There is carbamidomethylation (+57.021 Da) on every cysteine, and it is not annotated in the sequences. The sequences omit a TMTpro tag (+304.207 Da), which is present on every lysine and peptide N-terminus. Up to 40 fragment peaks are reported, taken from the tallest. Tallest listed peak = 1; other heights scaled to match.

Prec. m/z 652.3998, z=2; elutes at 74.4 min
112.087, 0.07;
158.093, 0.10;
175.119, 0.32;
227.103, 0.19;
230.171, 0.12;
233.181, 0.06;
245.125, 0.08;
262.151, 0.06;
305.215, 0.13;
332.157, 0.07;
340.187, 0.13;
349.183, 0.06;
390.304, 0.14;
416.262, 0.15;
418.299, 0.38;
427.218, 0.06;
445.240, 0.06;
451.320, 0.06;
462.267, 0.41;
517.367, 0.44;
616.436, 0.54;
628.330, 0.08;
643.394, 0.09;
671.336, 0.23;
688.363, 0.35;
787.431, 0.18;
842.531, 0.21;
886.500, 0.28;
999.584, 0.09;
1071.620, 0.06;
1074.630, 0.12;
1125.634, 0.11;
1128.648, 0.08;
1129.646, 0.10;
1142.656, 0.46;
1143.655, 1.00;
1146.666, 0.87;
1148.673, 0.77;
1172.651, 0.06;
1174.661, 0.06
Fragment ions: {"Imm-R-NH3": 112.087, "y1-NH3": 158.093, "y1": 175.119, "int. PE": 227.103, "y2-NH3": 245.125, "y2": 262.151, "cleaved tag": 305.215, "y3-NH3": 332.157, "int. PEL": 340.187, "y3": 349.183, "a1": 390.304, "b1": 418.299, "int. PELS": 427.218, "y4-NH3": 445.240, "y4": 462.267, "b2": 517.367, "b3": 616.436, "p-H2O++": 643.394, "y6-NH3": 671.336, "y6": 688.363, "y7": 787.431, "b5": 842.531, "y8": 886.500}
Interpretation: LVVPELSSR
Confidence in the match: 0.99
Formula: C52[13C]7H103N13[15N]2O17
Calculated monoisotopic mass: 1302.7832 Da
Error: +1.4 ppm
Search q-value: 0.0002
Protein: Coiled-coil domain-containing protein 22 (CCDC22, O60826)
Protein's organism: Homo sapiens
Observed mass: 1302.785 Da
Order not shown by the fragments: P4-E5

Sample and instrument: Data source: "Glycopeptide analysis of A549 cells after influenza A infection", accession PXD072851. Host proteins cross-linked to influenza A haemagglutinin were knocked down by siRNA in A549 cells, and the effect on the host proteome and on haemagglutinin glycosylation after infection was measured. Full proteome and glycopeptide-enriched samples were TMT-labelled, pooled and pre-fractionated before LC-MS/MS; these runs are full-proteome fractions of one TMT set. The peptides come from proteins digested with trypsin. Ions fragmented via HCD.